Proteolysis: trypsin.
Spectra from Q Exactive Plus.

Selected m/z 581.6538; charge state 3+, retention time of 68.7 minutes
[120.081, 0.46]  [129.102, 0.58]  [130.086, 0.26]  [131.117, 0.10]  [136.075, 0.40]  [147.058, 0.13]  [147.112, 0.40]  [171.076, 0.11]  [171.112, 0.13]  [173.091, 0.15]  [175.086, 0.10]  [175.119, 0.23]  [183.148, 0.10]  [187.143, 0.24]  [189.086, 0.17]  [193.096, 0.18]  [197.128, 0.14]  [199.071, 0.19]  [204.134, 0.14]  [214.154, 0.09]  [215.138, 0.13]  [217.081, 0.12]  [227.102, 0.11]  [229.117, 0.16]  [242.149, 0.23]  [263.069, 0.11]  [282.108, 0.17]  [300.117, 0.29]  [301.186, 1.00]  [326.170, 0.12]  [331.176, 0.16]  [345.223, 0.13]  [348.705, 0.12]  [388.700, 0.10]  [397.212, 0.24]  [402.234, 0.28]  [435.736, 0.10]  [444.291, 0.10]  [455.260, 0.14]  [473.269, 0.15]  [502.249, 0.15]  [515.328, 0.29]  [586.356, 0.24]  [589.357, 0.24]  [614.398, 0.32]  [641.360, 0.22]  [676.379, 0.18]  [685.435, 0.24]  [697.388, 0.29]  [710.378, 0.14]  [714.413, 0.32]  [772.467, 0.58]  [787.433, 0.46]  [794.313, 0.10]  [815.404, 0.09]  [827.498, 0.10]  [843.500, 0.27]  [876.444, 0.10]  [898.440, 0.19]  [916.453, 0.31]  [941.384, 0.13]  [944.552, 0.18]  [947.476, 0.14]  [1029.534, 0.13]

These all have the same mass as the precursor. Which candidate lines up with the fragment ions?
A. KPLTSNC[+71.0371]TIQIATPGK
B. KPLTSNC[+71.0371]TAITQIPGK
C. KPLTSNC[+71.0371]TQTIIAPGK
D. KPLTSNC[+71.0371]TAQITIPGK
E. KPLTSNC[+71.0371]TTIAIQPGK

Answer: A, KPLTSNC[+71.0371]TIQIATPGK. Matched b and y ions by option: 12 for A, 7 for B, 7 for C, 8 for D and 7 for E.

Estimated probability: 90%
Annotation: y1-H2O (129.10), y1-NH3 (130.09), y1 (147.11), y2 (204.13), y3 (301.19), y7-H2O 2+ (348.71), y4 (402.23), y5-H2O (455.26), y5 (473.27), y6 (586.36), b6 (641.36), y7-NH3 (697.39), y7 (714.41), b7 (815.40), y8 (827.50), b8-H2O (898.44), b8 (916.45), b9 (1029.53)